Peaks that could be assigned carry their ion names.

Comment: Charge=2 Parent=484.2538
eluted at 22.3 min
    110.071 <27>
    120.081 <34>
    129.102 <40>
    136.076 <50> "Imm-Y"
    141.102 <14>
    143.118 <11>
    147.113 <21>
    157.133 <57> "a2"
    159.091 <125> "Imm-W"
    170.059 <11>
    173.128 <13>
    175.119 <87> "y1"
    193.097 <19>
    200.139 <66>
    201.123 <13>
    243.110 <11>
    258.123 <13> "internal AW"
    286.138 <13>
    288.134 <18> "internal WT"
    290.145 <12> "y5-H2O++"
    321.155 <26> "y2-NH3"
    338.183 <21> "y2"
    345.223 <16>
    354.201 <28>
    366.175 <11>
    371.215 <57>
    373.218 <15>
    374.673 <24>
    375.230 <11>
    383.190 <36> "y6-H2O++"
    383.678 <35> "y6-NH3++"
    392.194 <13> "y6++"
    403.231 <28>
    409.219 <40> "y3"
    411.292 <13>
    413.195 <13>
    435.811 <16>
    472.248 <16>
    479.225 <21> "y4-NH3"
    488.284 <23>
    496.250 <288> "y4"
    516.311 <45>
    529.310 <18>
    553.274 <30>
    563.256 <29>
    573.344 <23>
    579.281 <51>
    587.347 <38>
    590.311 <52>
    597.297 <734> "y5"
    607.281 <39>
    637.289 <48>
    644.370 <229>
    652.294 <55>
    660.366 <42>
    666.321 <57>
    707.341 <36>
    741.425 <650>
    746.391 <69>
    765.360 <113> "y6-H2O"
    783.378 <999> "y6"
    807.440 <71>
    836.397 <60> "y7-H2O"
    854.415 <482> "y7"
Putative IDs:
1. LAWTSAYR (prob. 0.99)
Elemental formula: C45H66N12O12 | Monoisotopic mass: 966.4923 Da | Error: +0.8 ppm | Matched intensity: 60% | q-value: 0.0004 | Source protein: TRASH domain-containing protein (PPAR00522_LOCUS21984, A0A6U0ZKF8) | Location: 51-58 | Precursor neutral mass: 966.493 Da

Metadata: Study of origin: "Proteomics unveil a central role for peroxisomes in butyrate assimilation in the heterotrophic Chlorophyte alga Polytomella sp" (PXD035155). Material from Polytomella sp. SAG 198.80 was analysed. Sample conditions: strain: SAG 198.80; material: cells; medium: HAP medium with acetate (1 gC/L); time: exponential growth phase. Enzyme used for proteolysis: trypsin. Run on Q Exactive HF.